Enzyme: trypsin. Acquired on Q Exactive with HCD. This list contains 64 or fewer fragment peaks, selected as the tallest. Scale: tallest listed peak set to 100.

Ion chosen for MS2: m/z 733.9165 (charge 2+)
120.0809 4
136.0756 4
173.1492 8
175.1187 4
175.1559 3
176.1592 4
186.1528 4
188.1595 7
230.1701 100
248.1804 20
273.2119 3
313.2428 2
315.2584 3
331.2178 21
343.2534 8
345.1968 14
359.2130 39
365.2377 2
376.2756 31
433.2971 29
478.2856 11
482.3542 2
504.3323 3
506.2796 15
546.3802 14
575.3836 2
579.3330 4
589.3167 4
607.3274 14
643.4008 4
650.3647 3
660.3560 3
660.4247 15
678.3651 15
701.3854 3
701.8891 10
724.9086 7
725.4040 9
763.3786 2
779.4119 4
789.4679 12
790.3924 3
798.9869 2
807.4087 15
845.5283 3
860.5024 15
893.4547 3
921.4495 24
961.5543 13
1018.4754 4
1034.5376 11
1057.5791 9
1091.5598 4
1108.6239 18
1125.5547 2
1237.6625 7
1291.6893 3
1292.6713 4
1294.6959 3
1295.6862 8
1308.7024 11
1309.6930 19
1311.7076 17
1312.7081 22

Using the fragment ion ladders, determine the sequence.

Neutral mass 1465.818 Da (precursor m/z 733.9165, 2+).

Series: y; read from: C-terminus; start: water plus a proton (19.018):
y1 376.2756: +357.2578 = K(+229.16)
y2 433.2971: +57.0215 = G
y3 546.3802: +113.0831 = L/I
y4 660.4247: +114.0445 = N
y5 789.4679: +129.0432 = perhaps E
y6 860.5024: +71.0345 = A
y7 961.5543: +101.0519 = T
y8 1108.6239: +147.0696 = F
From the final y ion to the full peptide (MH+): 358.20 = E with the terminal +229.16

Starting from a proton (1.007), the b series reads from the N-terminus:
b1 359.2130: +358.2057 = E with the terminal +229.16
b2 506.2796: +147.0666 = F
b3 607.3274: +101.0478 = T
b4 678.3651: +71.0377 = A
b5 807.4087: +129.0436 = perhaps E
b6 921.4495: +114.0408 = N
b7 1034.5376: +113.0881 = L/I
b8 1091.5598: +57.0222 = G
Whole peptide (MH+, less water) minus the last b ion: 357.26 = K(+229.16)

These singly charged ions give only part of the sequence: [+229.1629]-EFTA<129.0436>NLGK[+229.1629]. L is written for L/I.

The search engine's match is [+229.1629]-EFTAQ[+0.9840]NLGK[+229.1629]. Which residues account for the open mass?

129.0436 = Q[+0.9840] (calculated 129.043)
Whole peptide: calculated 1465.818 Da, measured 1465.818.

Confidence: confident, 99%
Peak identities: immonium F 120.08; intact tag 230.17; a1 331.22; b1 359.21; y1 376.28; y2 433.30; a2 478.29; b2 506.28; y3 546.38; a3 579.33; b3-H2O 589.32; b3 607.33; y4-NH3 643.40; b4-H2O 660.36; y4 660.42; b4 678.37; precursor-H2O++ 724.91; precursor-NH3++ 725.40; a5 779.41; y5 789.47; b5 807.41; y6 860.50; a6 893.45; b6 921.45; y7 961.55; b7 1034.54; b8 1091.56; y8 1108.62